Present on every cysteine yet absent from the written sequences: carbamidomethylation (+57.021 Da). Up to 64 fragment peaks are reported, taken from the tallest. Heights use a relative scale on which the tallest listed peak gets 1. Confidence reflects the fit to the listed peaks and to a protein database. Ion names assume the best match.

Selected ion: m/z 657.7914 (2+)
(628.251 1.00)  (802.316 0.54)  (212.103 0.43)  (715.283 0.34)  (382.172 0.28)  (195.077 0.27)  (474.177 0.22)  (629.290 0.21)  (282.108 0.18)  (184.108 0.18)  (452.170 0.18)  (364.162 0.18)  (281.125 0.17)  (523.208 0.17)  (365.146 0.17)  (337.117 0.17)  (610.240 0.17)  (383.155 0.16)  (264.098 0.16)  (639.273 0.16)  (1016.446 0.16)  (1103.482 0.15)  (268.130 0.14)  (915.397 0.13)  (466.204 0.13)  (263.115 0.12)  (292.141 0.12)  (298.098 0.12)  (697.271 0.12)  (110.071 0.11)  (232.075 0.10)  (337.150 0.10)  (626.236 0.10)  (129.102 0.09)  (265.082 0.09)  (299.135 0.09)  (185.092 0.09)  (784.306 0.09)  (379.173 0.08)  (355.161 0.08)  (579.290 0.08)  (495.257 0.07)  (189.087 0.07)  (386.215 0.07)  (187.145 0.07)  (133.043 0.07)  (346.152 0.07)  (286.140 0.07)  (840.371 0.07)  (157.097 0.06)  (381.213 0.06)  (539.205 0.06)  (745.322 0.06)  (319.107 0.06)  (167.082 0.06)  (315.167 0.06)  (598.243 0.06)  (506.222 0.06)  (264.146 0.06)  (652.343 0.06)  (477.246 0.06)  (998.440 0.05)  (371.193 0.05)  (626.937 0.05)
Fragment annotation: {"H immonium": 110.071, "C(cam) immonium": 133.043, "internal-PS-CO": 157.097, "internal-PS-H2O": 167.082, "a2": 184.108, "internal-PS": 185.092, "internal-ST": 189.087, "b2-NH3": 195.077, "b2": 212.103, "internal-CA": 232.075, "internal-PST-H2O": 268.130, "b3-H2O": 281.125, "b3-NH3": 282.108, "internal-PST": 286.140, "internal-PGH": 292.141, "internal-HC": 298.098, "b3": 299.135, "y3-H2O": 319.107, "y3": 337.117, "internal-SPGH": 379.173, "b4-H2O": 382.172, "b4-NH3": 383.155, "internal-PGHC": 452.170, "y4": 474.177, "b5-H2O": 495.257, "internal-PGHCA": 523.208, "y6-H2O": 610.240, "y6": 628.251, "y7-H2O": 697.271, "y7": 715.283, "y8-H2O": 784.306, "y8": 802.316, "y9": 915.397, "y10-H2O": 998.440, "y10": 1016.446, "y11": 1103.482}
Ranked matches:
  NPSTISSPGHCAS (very high)
Molecular formula: C52H83N17O21S | Protein match: Regenerating islet-derived protein 3-alpha (REG3A, Q06141) | Protein positions: 136-148 | Organism: Homo sapiens | Neutral mass: 1313.568 Da | Order not shown by the fragments: N1-P2, P8-G9, C11-S13

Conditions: Sampled organism(s): Homo sapiens. Peptide fragmentation: HCD.